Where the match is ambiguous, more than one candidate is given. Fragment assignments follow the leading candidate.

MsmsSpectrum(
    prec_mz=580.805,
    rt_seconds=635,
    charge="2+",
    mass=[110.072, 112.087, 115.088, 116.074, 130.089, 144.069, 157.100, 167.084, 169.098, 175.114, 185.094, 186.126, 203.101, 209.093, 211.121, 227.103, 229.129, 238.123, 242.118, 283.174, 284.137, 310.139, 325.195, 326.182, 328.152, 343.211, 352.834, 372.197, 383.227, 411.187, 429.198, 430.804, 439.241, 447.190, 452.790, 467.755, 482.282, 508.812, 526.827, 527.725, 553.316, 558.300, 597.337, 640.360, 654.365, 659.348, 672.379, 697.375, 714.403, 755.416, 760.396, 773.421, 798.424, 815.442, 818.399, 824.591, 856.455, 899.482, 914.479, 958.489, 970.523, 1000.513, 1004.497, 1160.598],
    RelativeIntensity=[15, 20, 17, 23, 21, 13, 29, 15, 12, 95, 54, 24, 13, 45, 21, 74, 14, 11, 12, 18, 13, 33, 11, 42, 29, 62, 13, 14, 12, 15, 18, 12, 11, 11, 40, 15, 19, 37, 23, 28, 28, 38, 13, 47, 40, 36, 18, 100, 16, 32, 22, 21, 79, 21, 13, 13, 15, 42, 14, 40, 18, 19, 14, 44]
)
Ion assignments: y(3) at 343.211, y(7) at 714.403, y(8) at 815.442, b(8) at 818.399, y(2)-NH3 at 229.129, y(3)-H2O at 325.195, y(3)-NH3 at 326.182, y(4)-NH3 at 482.282, y(5)-NH3 at 553.316, y(6)-NH3 at 640.360, y(7)-NH3 at 697.375, y(8)-NH3 at 798.424, y(9)-NH3 at 899.482, y(10)-NH3 at 1000.513, b(2)-H2O at 227.103, b(3)-H2O at 328.152, b(4)-H2O at 429.198, parent at 1160.598, internal GSAR at 372.197, immonium R-NH3 at 112.087
Proposed peptide: [+42.0106]-TTTTGSARPAR [0.90]
Chemical formula: C46H81N17O18
Intensity explained: 41%
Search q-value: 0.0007
From protein: assimilatory sulfite reductase (ferredoxin) (Cgl2817, Q8NLW9)
Protein's organism: Corynebacterium glutamicum
Precursor neutral mass: 1159.595 Da
Order taken from the database: T1-T3, G5-R8, P9-R11

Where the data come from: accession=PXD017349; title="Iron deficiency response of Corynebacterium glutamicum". Organism(s): Corynebacterium glutamicum ATCC 13032. Digestion of the proteins employed trypsin. The mass spectrometer was TripleTOF 6600.